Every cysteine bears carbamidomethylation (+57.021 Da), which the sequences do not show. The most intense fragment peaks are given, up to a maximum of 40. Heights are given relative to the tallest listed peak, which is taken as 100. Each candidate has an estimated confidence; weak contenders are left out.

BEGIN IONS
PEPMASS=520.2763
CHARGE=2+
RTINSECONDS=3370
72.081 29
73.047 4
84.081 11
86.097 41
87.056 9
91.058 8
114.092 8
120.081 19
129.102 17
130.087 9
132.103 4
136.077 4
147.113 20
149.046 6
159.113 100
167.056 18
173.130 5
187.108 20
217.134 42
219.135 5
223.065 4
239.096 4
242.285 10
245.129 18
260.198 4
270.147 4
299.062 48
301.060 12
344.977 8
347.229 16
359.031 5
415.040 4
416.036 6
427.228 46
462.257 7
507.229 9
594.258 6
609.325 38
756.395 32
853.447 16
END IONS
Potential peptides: {"SVPFFDSLK": "very high"}
Mods: none; Formula: C50H74N10O14; Theoretical neutral mass: 1038.5386 Da; Error: -0.5 ppm; Backbone bonds with an ion: 7 of 8; Neutral mass: 1038.538 Da
Assigned peaks: {"a_2": 159.113, "y_7++": 427.228, "internal PF-CO": 217.134, "imm. L/I": 86.097, "y_5": 609.325, "y_6": 756.395, "imm. V": 72.081, "b_2": 187.108, "y_1": 147.113, "imm. F": 120.081, "internal PF": 245.129, "y_1-H2O": 129.102, "y_3": 347.229, "y_7": 853.447, "imm. K-NH3": 84.081, "y_1-NH3": 130.087, "internal PFFD": 507.229, "y_4": 462.257, "internal PFFDS": 594.258, "y_2": 260.198}

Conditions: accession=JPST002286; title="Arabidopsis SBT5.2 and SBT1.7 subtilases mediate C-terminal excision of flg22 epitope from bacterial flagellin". The study sought Arabidopsis apoplastic proteases that cleave bacterial flagellin at the C-terminus of the flg22 epitope. Proteins secreted into submerged culture medium were separated by native two-dimensional electrophoresis, active gel pieces were found with a fluorescence-quenching substrate and identified by in-gel digestion proteomics. Flagellin digests made with medium from wild-type and subtilase mutant plants were compared, and the leaf apoplast proteome was compared with the submerged culture medium proteome. Sample conditions: organism: Arabidopsis thaliana; strain: Columbia; material: submerged culture medium; genotype: wild type; medium: B5 liquid medium with 1% sucrose; extract: Lys-C/trypsin digest. Protein cleavage by trypsin. Data were collected with HCD fragmentation on Q Exactive.